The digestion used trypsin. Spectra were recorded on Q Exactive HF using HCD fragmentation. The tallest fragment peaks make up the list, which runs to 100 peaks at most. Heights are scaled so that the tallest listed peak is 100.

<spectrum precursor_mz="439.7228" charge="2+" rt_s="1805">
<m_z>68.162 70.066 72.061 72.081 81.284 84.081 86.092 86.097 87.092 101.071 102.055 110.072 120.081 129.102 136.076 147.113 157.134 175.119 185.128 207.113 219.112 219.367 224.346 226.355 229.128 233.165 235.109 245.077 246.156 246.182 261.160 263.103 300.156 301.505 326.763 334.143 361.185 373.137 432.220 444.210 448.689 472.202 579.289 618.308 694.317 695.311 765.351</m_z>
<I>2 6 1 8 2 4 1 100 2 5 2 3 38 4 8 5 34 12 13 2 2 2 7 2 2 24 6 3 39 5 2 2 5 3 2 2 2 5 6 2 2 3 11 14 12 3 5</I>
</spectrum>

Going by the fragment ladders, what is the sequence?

The precursor, m/z 439.7228 with charge state 2+, has neutral mass 877.431 Da.

We read the y series from the C-terminus, starting from water plus a proton (19.018):
y1 175.119: +156.101 = R
y2 246.156: +71.037 = A
y3 361.185: +115.029 = D
y4 432.220: +71.035 = A
y5 579.289: +147.069 = F
y6 694.317: +115.028 = D
y7 765.351: +71.034 = A
From the final y ion to the full peptide (MH+): 113.09 = L/I

b ladder from the N-terminus, baseline proton = 1.007:
b2 185.128: +184.121 = a gap consistent with A + L/I
b3 300.156: +115.028 = D

Sequence matched: LADFADAR (theoretical mass 877.429 Da). Telling L from I takes more than these masses.

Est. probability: 99%
Peak annotations: 175.119: y(1), 246.156: y(2), 361.185: y(3), 432.220: y(4), 579.289: y(5), 694.317: y(6), 765.351: y(7), 185.128: b(2), 300.156: b(3), 229.128: y(2)-NH3, 157.134: a(2), 219.112: int. FA, 235.109: int. DF-CO, 263.103: int. DF, 334.143: int. ADF, 86.097: immonium L/I, 120.081: immonium F